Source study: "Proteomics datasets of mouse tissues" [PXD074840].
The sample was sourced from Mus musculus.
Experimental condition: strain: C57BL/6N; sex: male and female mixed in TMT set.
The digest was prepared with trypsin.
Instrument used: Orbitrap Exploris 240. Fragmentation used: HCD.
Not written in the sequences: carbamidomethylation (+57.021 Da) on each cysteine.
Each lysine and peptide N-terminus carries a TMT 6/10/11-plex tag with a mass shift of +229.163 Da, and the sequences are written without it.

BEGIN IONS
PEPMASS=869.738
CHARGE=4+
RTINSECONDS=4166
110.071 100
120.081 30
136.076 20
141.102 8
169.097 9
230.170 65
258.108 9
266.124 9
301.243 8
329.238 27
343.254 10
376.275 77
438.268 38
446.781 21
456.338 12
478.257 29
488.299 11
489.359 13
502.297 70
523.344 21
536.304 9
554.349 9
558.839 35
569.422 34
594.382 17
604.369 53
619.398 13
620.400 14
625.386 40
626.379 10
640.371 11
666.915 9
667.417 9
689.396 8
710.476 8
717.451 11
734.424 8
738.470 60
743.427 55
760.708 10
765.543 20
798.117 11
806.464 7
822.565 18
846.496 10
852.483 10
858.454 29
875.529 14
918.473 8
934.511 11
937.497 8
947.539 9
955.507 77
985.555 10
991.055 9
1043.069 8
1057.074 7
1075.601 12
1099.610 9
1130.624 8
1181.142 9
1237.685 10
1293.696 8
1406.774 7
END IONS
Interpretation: VPQAIHQLYLDSNKIETIPNGYFK (confidence 0.90)
Monoisotopic mass: 3474.9484 Da; Intensity explained: 53%; Backbone bonds with an ion: 12 of 23; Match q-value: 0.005; Protein: Prolargin (Prelp, Q9JK53)
Matched peaks:
110.071 → immonium H
376.275 → y1
502.297 → b7^2
230.170 → intact tag
738.470 → b5
743.427 → y4
625.386 → b4
438.268 → b6^2
558.839 → b8^2
120.081 → immonium F
329.238 → b1
523.344 → y2
136.076 → immonium Y
875.529 → b6
640.371 → b9^2
554.349 → b3
266.124 → HQ internal
710.476 → a5
689.396 → b14^3
937.497 → y6-NH3
301.243 → a1